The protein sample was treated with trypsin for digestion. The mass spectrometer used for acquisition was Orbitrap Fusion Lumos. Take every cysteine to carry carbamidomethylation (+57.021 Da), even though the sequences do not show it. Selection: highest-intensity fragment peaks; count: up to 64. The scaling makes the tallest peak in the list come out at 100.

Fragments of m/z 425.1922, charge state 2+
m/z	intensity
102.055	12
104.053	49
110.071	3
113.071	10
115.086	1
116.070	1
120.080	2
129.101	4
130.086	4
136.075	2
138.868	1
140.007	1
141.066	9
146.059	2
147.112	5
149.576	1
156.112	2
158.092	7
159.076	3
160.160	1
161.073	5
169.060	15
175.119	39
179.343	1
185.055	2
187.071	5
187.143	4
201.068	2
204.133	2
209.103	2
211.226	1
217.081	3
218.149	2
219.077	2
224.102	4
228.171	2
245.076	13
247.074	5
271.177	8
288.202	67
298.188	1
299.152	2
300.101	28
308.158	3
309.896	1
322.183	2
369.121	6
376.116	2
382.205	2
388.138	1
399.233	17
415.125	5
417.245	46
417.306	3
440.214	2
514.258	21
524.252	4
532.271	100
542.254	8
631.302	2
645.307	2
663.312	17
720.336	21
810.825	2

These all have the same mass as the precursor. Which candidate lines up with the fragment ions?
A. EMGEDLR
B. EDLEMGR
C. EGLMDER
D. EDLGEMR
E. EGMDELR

Candidate E.

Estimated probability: 99%
Peak annotations:
mz,ion
102.055,a1
104.053,Imm-M
158.092,y1-NH3
159.076,a2
169.060,b2-H2O
175.119,y1
187.071,b2
217.081,DE-CO internal
245.076,DE internal
247.074,MD internal
271.177,y2-NH3
288.202,y2
300.101,b3-H2O
376.116,MDE internal
399.233,y3-H2O
415.125,b4-H2O
417.245,y3
514.258,y4-H2O
532.271,y4
645.307,y5-H2O
663.312,y5
720.336,y6